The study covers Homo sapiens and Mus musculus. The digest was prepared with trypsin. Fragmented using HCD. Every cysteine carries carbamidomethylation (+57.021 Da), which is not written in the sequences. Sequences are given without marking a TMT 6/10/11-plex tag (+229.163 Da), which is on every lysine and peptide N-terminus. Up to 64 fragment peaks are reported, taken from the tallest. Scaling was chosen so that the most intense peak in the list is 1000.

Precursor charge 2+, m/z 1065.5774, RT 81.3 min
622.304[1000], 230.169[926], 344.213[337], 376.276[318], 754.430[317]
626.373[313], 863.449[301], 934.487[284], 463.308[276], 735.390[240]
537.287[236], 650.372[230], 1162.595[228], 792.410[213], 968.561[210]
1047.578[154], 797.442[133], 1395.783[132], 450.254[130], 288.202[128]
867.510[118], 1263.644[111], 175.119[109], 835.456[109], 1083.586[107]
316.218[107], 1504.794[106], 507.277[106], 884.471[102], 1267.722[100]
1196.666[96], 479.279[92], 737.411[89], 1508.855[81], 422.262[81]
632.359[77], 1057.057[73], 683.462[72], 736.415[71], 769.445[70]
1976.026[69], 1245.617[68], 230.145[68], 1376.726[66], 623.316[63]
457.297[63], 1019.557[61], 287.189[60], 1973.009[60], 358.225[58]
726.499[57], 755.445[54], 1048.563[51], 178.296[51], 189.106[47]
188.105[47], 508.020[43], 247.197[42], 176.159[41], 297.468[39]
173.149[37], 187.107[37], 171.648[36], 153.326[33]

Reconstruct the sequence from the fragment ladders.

With m/z 1065.5774 and charge 2+, the precursor has a neutral mass of 2129.140 Da.

Starting from water plus a proton (19.018), the y series reads from the C-terminus:
y1 376.276: +357.258 = K(+229.16)
y2 463.308: +87.032 = S
y3 626.373: +163.065 = Y
y4 754.430: +128.057 = Q
y5 867.510: +113.080 = L/I
y6 968.561: +101.051 = T
y7 1083.586: +115.025 = D
y8 1196.666: +113.080 = L/I
y9 1267.722: +71.056 = A
y 1395.783: +128.061 = a gap that fits Q, or A + G (order open)
y 1508.855: +113.072 = L/I
Subtracting the last y ion from MH+: 621.29 = residues not identified by this step

b series from the N-terminal end, starting value H+ (1.007):
b1 344.213: +343.206 = N with the terminal +229.16
b2 507.277: +163.064 = Y
b3 622.304: +115.027 = D
b4 735.390: +113.086 = L/I
b5 792.410: +57.020 = G
b6 863.449: +71.039 = A
b7 934.487: +71.038 = A
b8 1047.578: +113.091 = L/I
b9 1162.595: +115.017 = D
b10 1263.644: +101.049 = T
b11 1376.726: +113.082 = L/I
b12 1504.794: +128.068 = Q
How far from the last b ion to MH+ minus water? 607.34 = residues not identified by this step

It matches NYDIGAALDTIQYSK, which is 2129.141 Da by calculation. Note that the steps do not separate L from I.

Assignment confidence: 99%
Fragment ions: [(230.17, "intact tag"), (316.22, "a1"), (344.21, "b1"), (376.28, "y1"), (463.31, "y2"), (479.28, "a2"), (507.28, "b2"), (622.30, "b3"), (626.37, "y3"), (735.39, "b4"), (736.42, "y4-H2O"), (737.41, "y4-NH3"), (754.43, "y4"), (792.41, "b5"), (835.46, "a6"), (863.45, "b6"), (867.51, "y5"), (934.49, "b7"), (968.56, "y6"), (1047.58, "b8"), (1057.06, "parent-NH3++"), (1083.59, "y7"), (1162.60, "b9"), (1196.67, "y8"), (1263.64, "b10"), (1267.72, "y9"), (1376.73, "b11"), (1395.78, "y11"), (1504.79, "b12"), (1508.86, "y12")]